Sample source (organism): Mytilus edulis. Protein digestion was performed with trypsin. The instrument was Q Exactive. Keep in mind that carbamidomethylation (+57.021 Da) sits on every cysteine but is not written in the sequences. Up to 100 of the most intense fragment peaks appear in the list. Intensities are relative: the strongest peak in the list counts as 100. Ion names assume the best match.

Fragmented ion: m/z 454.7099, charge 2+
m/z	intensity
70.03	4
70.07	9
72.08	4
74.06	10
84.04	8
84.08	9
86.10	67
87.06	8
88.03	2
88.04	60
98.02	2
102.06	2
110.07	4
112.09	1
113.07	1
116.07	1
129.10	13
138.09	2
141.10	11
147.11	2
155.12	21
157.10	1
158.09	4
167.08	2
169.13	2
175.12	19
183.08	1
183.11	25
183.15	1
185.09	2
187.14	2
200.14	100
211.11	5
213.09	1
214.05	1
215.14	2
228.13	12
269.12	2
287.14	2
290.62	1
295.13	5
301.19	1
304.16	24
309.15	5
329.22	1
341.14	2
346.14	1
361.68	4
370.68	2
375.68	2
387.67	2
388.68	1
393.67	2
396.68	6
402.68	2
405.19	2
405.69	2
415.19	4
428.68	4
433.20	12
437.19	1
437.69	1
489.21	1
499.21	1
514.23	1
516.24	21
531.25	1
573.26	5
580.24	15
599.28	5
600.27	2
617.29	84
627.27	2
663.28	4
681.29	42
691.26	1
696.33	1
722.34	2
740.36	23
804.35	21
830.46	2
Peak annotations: 200.14 [a2] | 617.29 [y5-CH4SO] | 86.10 [imm. L/I] | 681.29 [y5] | 304.16 [y2] | 516.24 [y4-CH4SO] | 175.12 [y1] | 580.24 [y4] | 433.20 [y3] | 228.13 [b2] | 74.06 [imm. T] | 84.04 [imm. E-H2O] | 87.06 [a1] | 309.15 [y5-CH4SO 2+] | 211.11 [b2-NH3] | 158.09 [y1-NH3] | 415.19 [y3-H2O] | 663.28 [y5-H2O] | 102.06 [imm. E] | 287.14 [y2-NH3] | 187.14 [LT-CO internal] | 341.14 [y5 2+] | 215.14 [LT internal] | 301.19 [a3] | 388.68 [y6-H2O 2+] | 290.62 [y4 2+] | 112.09 [imm. R-NH3]
Candidate sequences:
1) NLTM[+15.9949]EER: 98%
PTMs: oxidation on M4 | Theoretical neutral mass: 907.4069 Da | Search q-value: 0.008